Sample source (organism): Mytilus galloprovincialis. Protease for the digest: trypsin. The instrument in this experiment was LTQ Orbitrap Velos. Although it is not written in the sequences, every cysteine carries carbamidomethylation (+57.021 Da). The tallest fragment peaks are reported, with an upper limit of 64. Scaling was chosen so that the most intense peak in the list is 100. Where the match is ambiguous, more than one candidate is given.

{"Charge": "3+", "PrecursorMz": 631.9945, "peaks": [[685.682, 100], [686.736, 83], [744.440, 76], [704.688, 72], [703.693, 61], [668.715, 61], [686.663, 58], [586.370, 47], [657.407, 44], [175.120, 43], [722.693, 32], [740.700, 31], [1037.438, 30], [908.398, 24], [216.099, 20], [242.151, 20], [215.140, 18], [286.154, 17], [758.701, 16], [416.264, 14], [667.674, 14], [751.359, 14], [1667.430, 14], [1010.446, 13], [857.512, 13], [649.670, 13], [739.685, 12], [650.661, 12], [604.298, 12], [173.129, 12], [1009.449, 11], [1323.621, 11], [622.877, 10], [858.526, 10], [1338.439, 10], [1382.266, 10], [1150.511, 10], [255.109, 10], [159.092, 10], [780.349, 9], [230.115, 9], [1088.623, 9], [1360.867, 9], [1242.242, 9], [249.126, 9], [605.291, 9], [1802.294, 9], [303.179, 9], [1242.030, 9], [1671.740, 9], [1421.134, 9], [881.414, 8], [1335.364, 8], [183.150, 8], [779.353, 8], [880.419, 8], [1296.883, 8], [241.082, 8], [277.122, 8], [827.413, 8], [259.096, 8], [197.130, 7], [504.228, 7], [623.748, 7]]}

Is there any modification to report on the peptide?
No modifications to list.

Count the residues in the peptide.
Its length is 16 residues.

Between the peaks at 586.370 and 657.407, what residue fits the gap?
Gap of 71.037 observed, consistent with residue mass 71.037 for alanine (A).

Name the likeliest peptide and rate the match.
MDRTQFEELSAGLLQR (0.99)

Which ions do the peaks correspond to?
175.120 y1
303.179 y2
416.264 y3
586.370 y5
657.407 y6
744.440 y7
504.228 b4
779.353 b6
908.398 b7
1037.438 b8
286.154 y2-NH3
751.359 a6
1009.449 a8
216.099 internal SAG
242.151 internal AGL
1010.446 a8 M+1

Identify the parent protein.
Heat shock 70kDa protein 4 (MGAL_10B001456, A0A8B6HQH7), residues 302 to 317 (other genes whose proteins hold it: 1).

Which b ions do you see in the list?
b4, b6, b7 and b8.